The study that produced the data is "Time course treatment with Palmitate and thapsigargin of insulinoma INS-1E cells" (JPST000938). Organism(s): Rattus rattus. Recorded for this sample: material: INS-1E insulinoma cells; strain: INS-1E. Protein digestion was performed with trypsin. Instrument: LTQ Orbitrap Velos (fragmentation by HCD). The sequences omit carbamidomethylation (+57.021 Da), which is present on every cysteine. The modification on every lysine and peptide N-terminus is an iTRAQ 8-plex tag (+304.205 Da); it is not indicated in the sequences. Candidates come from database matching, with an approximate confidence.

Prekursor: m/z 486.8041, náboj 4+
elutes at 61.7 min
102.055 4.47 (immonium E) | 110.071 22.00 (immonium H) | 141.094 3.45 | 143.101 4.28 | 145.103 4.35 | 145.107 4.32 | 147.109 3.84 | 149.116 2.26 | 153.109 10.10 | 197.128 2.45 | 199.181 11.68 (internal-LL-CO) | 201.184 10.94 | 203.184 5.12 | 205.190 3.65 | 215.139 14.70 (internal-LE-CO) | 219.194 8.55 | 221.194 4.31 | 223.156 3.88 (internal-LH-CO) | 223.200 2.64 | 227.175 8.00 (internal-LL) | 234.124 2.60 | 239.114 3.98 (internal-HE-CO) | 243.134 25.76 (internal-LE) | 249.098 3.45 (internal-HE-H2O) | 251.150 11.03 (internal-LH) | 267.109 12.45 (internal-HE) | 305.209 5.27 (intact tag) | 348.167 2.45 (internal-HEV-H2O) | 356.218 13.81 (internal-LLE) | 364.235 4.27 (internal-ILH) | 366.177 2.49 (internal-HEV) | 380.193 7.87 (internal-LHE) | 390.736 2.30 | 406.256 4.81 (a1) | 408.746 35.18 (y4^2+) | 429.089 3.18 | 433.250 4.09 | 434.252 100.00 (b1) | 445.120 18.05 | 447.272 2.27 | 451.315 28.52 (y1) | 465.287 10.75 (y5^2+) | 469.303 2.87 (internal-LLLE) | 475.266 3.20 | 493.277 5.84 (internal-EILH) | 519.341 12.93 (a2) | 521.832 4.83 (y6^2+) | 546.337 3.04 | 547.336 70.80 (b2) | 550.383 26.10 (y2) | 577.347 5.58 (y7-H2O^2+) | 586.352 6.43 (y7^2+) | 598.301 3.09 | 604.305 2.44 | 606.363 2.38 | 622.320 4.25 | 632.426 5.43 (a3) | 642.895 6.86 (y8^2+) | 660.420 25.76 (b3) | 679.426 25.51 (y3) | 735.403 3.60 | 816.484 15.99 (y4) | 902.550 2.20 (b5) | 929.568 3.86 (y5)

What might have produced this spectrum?
ELLLEILHEVK
Est. probability: 99%